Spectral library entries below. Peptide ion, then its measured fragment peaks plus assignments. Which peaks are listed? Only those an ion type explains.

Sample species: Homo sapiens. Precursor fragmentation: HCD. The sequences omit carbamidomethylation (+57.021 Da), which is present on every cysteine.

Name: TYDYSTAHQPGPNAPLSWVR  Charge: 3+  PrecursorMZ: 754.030
101.071 5 imm Q
110.071 15 imm H
136.076 32 imm Y
159.091 9 imm W
175.119 12 y1
201.123 5 int. LS
212.103 4 int. PN
237.123 100 a2
251.103 3 int. YS
265.118 21 b2
279.098 11 int. YD
379.220 3 y6²⁺
380.145 22 b3
443.241 4 y3-NH3
520.285 4 y9²⁺
547.301 9 y4
597.321 5 y11²⁺
757.435 34 y6
859.433 9 y16²⁺
989.975 5 y18-NH3²⁺
998.483 17 y18²⁺
998.989 26 y18²⁺ 13C
1039.562 9 y9
1096.579 9 y10
1193.646 50 y11
1221.520 4 b11
1321.689 4 y12
Match confidence: 0.99

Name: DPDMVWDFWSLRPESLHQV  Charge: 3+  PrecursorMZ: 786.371
101.071 3 imm Q
104.053 2 imm M
110.071 30 imm H
120.081 2 imm F
159.092 8 imm W
185.092 24 a2
195.076 2 b2-H2O
203.121 2 int. MV-CO
213.087 31 b2
219.080 5 int. DM-CO
228.134 15 y2-H2O
229.118 14 y2-NH3
231.116 2 int. MV
246.145 12 y2
247.075 7 int. DM
266.125 6 int. HQ
286.154 2 int. VW
302.114 5 int. WD
310.103 7 b3-H2O
328.114 100 b3
344.127 8 int. PDM
346.143 3 int. DMV
383.204 16 y3
401.182 4 int. VWD
431.159 12 a4
441.143 3 b4-H2O
443.195 4 int. PDMV
449.182 4 int. WDF
459.154 34 b4
530.228 8 a5
540.210 2 b5-H2O
558.223 21 b5
583.320 4 y5
692.337 1 int. PESLHQ
744.302 3 b6
809.416 8 y7
891.938 2 y14-NH3²⁺
900.446 4 y14²⁺
949.978 1 y15²⁺
950.480 2 y15²⁺ 13C
965.514 3 y8
1078.597 2 y9
1165.631 7 y10
1351.715 2 y11
Match confidence: 0.99